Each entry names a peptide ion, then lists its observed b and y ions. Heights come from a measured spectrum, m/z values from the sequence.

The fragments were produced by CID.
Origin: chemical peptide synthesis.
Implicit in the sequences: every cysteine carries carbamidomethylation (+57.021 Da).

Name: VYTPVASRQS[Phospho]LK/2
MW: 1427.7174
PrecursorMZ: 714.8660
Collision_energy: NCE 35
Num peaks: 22
260.197 5 y2
263.139 13 b2
364.187 18 b3
427.195 1 y3
435.216 4 y7(2+)
461.239 1 b4
484.750 71 y8(2+)
533.276 100 y9(2+)
555.254 4 y4
560.308 11 b5
583.800 66 y10(2+)
585.271 11 b10(2+)
631.345 2 b6
641.813 9 b11(2+)
798.387 18 y6
869.424 19 y7
874.478 12 b8
968.492 12 y8
1002.537 8 b9
1065.545 39 y9
1166.593 4 y10
1282.619 5 b11

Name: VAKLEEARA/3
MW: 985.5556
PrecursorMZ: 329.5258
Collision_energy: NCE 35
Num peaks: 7
171.113 7 b2
271.171 2 b5(2+)
317.193 5 y3
408.732 100 y7(2+)
444.251 2 y8(2+)
446.236 4 y4
449.261 3 b8(2+)

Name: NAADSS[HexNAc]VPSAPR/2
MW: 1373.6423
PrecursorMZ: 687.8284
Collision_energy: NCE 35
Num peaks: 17
257.124 4 b3
272.172 11 y2
343.209 3 y3
372.151 6 b4
430.241 2 y4
459.183 6 b5
527.294 100 y5
595.288 3 y10(2+)
626.362 16 y6
630.807 1 y11(2+)
749.295 2 b6
848.363 6 b7
916.473 9 y7
1003.505 7 y8
1103.485 2 b10
1118.532 9 y9
1189.570 5 y10

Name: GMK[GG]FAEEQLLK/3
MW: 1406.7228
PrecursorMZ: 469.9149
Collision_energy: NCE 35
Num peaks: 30
147.113 18 y1
189.069 10 b2
216.107 2 b3(2+)
251.173 2 y4(2+)
260.197 28 y2
289.641 3 b4(2+)
315.695 9 y5(2+)
325.160 24 b5(2+)
373.281 18 y3
380.216 20 y6(2+)
389.681 35 b6(2+)
415.735 20 y7(2+)
431.207 30 b3
454.203 16 b7(2+)
489.269 17 y8(2+)
501.340 22 y4
518.232 15 b8(2+)
574.774 23 b9(2+)
578.276 20 b4
610.338 100 y9(2+)
630.382 60 y5
631.316 79 b10(2+)
649.313 35 b5
675.858 7 y10(2+)
759.425 48 y6
778.355 9 b6
830.462 8 y7
907.398 2 b7
1035.456 1 b8
1148.541 2 b9

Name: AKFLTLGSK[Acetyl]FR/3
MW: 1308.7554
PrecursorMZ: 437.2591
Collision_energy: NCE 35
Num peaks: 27
161.597 11 y2(2+)
175.119 3 y1
200.139 17 b2
246.650 3 y3(2+)
281.173 7 b5(2+)
290.166 20 y4(2+)
318.677 70 y5(2+)
322.187 65 y2
337.715 42 b6(2+)
347.208 4 b3
366.226 58 b7(2+)
375.219 46 y6(2+)
409.742 19 b8(2+)
425.743 100 y7(2+)
460.292 22 b4
482.285 2 y8(2+)
492.293 18 y3
494.795 22 b9(2+)
555.819 21 y9(2+)
561.340 30 b5
568.329 3 b10(2+)
579.325 23 y4
636.346 62 y5
674.424 35 b6
731.445 13 b7
749.430 3 y6
818.477 2 b8

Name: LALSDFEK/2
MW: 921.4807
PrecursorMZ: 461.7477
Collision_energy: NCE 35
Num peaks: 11
185.128 27 b2
298.213 6 b3
369.687 7 y6(2+)
385.245 1 b4
423.224 2 y3
500.271 1 b5
538.251 4 y4
625.283 28 y5
738.367 100 y6
776.383 2 b7
809.404 11 y7

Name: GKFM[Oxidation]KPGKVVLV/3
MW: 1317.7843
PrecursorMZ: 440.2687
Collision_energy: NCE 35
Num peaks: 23
186.124 17 b2
231.170 13 y2
304.665 4 b5(2+)
330.239 1 y3
333.192 5 b3
353.191 2 b6(2+)
356.242 39 y7(2+)
381.702 17 b7(2+)
429.307 2 y4
445.749 2 b8(2+)
480.228 6 b4
493.807 8 y9(2+)
495.284 17 b9(2+)
544.818 71 b10(2+)
557.402 1 y5
567.341 73 y10(2+)
601.360 100 b11(2+)
608.323 13 b5
614.424 4 y6
705.375 4 b6
711.476 20 y7
762.397 8 b7
839.571 4 y8

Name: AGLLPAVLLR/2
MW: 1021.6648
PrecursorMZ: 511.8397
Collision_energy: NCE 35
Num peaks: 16
242.150 20 b3
288.203 3 y2
334.726 5 y6(2+)
355.234 38 b4
391.268 7 y7(2+)
401.287 4 y3
447.810 3 y8(2+)
452.287 1 b5
476.321 1 y9(2+)
500.355 3 y4
571.393 1 y5
622.392 3 b7
668.445 100 y6
735.476 3 b8
781.529 6 y7
848.560 1 b9

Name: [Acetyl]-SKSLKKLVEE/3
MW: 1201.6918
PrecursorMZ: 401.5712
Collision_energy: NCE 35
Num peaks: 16
129.576 9 b2(2+)
148.060 21 y1
258.145 1 b2
277.103 2 y2
345.177 1 b3
357.729 3 b6(2+)
373.226 2 y6(2+)
376.171 5 y3
414.271 5 b7(2+)
458.261 4 b4
463.805 21 b8(2+)
473.284 8 y8(2+)
528.327 100 b9(2+)
537.332 23 y9(2+)
586.356 3 b5
617.350 5 y5

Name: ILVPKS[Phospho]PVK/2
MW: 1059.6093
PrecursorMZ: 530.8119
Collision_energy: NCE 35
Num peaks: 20
227.175 44 b2
246.181 2 y2
276.199 3 b5(2+)
319.667 2 y5(2+)
326.244 17 b3
343.234 31 y3
359.699 3 b6(2+)
368.194 8 y6(2+)
408.225 5 b7(2+)
417.728 43 y7(2+)
423.297 2 b4
457.759 3 b8(2+)
474.270 10 y8(2+)
510.232 4 y4
638.327 5 y5
718.390 4 b6
735.380 100 y6
815.443 1 b7
834.448 22 y7
914.511 6 b8

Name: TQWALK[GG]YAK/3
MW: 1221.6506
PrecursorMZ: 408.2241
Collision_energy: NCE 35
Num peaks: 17
147.113 6 y1
218.150 8 y2
230.114 30 b2
312.179 13 y4(2+)
368.721 18 y5(2+)
381.213 35 y3
416.193 4 b3
421.730 5 b6(2+)
487.230 17 b4
497.279 100 y7(2+)
503.261 2 b7(2+)
538.780 2 b8(2+)
561.309 2 y8(2+)
600.314 10 b5
623.351 16 y4
736.435 5 y5
807.472 1 y6

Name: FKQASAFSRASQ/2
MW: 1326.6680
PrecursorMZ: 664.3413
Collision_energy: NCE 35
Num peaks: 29
234.108 3 y2
276.171 25 b2
305.146 2 y3
348.177 17 y6(2+)
390.706 5 b7(2+)
404.229 21 b3
427.212 3 y8(2+)
434.222 24 b8(2+)
461.247 11 y4
462.730 3 y9(2+)
475.266 14 b4
512.272 8 b9(2+)
526.760 6 y10(2+)
548.279 35 y5
562.298 11 b5
590.807 33 y11(2+)
591.307 100 b11(2+)
633.336 60 b6
695.347 32 y6
766.384 40 y7
780.404 14 b7
853.416 52 y8
867.436 8 b8
924.453 67 y9
1023.537 6 b9
1052.512 86 y10
1094.574 11 b10
1180.607 30 y11
1181.606 36 b11

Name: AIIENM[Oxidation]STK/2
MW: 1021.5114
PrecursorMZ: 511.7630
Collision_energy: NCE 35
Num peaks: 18
147.113 2 y1
185.128 24 b2
248.160 2 y2
298.213 10 b3
298.639 2 y5(2+)
335.193 5 y3
363.160 4 y6(2+)
419.702 100 y7(2+)
427.255 7 b4
476.244 7 y8(2+)
482.228 5 y4
541.298 2 b5
596.271 20 y5
688.333 3 b6
725.313 38 y6
775.365 2 b7
838.398 91 y7
876.413 21 b8

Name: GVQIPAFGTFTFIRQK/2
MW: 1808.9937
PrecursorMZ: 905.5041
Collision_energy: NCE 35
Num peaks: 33
285.156 10 b3
398.240 7 b4
431.272 4 y3
520.798 3 y8(2+)
544.357 2 y4
549.309 2 y9(2+)
566.330 1 b6
622.843 3 y10(2+)
658.362 2 y11(2+)
691.425 6 y5
706.888 58 y12(2+)
713.398 5 b7
763.430 21 y13(2+)
768.422 2 b14(2+)
770.420 7 b8
792.473 12 y6
827.459 11 y14(2+)
832.451 3 b15(2+)
871.467 8 b9
876.993 18 y15(2+)
939.541 6 y7
1018.536 6 b10
1040.589 6 y8
1097.610 17 y9
1119.583 3 b11
1244.679 11 y10
1266.652 4 b12
1315.716 5 y11
1379.736 3 b13
1412.769 100 y12
1525.853 4 y13
1535.837 3 b14
1663.896 3 b15